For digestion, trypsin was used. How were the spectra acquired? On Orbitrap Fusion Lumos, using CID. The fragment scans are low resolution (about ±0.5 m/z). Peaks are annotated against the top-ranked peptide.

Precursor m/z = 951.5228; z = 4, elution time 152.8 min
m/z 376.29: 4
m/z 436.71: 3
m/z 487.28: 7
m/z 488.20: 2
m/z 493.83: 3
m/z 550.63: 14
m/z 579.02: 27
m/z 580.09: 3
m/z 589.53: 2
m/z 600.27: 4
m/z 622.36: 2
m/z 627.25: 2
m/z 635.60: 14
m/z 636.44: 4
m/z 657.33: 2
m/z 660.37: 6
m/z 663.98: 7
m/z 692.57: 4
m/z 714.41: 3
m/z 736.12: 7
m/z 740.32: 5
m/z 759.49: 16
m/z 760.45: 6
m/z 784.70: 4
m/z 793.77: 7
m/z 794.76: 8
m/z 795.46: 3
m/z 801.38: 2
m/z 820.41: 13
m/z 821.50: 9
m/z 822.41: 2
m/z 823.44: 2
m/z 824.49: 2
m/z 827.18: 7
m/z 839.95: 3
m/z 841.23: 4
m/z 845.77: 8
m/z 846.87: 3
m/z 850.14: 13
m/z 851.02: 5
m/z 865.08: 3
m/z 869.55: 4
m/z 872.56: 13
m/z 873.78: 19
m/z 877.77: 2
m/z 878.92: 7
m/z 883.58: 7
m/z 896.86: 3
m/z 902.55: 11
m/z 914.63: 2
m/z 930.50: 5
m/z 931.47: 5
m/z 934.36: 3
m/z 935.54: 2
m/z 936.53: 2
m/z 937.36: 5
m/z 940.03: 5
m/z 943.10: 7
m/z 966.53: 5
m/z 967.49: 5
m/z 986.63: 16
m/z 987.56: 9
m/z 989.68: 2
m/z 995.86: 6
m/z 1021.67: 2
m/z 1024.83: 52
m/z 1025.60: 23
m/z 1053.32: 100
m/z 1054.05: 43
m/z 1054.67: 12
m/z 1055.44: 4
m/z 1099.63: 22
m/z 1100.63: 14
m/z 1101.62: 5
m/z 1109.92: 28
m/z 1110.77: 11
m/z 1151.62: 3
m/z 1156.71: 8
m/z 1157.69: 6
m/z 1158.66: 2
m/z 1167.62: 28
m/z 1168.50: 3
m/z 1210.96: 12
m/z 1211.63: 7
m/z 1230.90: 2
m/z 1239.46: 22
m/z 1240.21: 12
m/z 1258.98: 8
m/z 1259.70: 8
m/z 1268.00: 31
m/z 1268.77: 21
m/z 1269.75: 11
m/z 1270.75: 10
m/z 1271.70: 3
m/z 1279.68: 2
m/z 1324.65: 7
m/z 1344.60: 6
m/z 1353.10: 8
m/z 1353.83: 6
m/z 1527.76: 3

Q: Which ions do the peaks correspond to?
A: y8 = 820.41, y17^2 = 1024.83, y18^2 = 1053.32, y19^2 = 1109.92, y20^2 = 1167.62, y21^2 = 1210.96, y22^2 = 1239.46, y23^2 = 1268.00, y25^3 = 902.55, b4 = 660.37, b5 = 759.49, b6 = 872.56, b7 = 986.63, b8 = 1099.63, b9 = 1156.71, b9^2 = 579.02, b10^2 = 635.60, b15^2 = 850.14, b5 isotope = 760.45, y8 isotope = 821.50, b7 isotope = 987.56, b8 isotope = 1100.63, b9 isotope = 1157.69

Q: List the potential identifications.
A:
1) (tmt)-TITDVINIGIGGSDLGPLM(ox)VTEALK(tmt)PYSSGGPR 0.99

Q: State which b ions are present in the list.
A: b4, b5, b6, b7, b8, b9, b10 and b15.

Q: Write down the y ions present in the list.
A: y8, y17, y18, y19, y20, y21, y22, y23 and y25.

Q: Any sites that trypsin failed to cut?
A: Missed cleavages: none.